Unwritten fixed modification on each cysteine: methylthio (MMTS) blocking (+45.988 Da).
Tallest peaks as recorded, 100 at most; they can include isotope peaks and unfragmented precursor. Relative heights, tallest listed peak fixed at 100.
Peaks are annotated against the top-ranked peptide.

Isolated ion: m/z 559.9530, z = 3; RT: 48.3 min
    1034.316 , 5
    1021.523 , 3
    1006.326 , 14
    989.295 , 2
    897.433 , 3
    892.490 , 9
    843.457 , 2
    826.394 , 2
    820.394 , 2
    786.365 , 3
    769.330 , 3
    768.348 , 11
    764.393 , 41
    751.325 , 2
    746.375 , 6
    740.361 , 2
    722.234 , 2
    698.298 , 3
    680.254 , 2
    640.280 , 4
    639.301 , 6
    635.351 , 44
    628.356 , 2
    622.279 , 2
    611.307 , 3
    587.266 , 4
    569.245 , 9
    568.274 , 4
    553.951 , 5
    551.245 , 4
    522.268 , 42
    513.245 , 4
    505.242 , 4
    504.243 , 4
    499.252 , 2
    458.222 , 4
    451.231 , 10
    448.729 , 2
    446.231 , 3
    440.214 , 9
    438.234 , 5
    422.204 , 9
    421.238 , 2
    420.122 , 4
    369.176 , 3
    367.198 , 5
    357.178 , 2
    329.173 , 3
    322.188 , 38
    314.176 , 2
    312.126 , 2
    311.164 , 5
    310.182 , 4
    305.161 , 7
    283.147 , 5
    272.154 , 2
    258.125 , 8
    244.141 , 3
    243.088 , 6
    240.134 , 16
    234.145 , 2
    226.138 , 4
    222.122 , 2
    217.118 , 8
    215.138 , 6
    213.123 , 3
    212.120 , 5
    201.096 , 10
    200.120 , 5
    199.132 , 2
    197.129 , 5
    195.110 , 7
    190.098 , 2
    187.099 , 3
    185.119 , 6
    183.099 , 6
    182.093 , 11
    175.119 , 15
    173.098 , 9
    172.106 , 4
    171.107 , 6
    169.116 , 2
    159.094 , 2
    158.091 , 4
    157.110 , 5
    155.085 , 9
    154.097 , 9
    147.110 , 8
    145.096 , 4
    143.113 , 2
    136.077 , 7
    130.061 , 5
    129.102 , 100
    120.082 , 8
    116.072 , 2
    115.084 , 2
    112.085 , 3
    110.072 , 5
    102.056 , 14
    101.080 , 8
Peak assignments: 175.119: y1 +R, 322.188: y2 +F, 451.231: y3 +E, 522.268: y4 +A, 635.351: y5 +I, 764.393: y6 +E, 892.490: y7 +K, 1021.523: y8 +E, 611.307: y10^2 +EA, 786.365: b7, 157.110: y1-18, 158.091: y1-17, 305.161: y2-17, 438.234: y7-17^2, 182.093: b2-18, 440.214: b4-17, 568.274: b5-18, 768.348: b7-18, 769.330: b7-17, 897.433: b8-17, 448.729: b8-18^2, 513.245: b9-18^2, 172.106: a2, 553.951: precursor-18^3, 458.222: internal-AKEE, 102.056: imm(E), 120.082: imm(F)
Top hit: QAKEEAEKEIAEFR
Confidence: confident
Theoretical neutral mass: 1676.8370 Da
Error: +0.1 ppm
Bond coverage: 9 of 13
Order taken from the database: Q1-E4, E5-A6

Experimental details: Species sampled: Solanum tuberosum. Proteins were proteolysed with trypsin. Spectra from Q Exactive.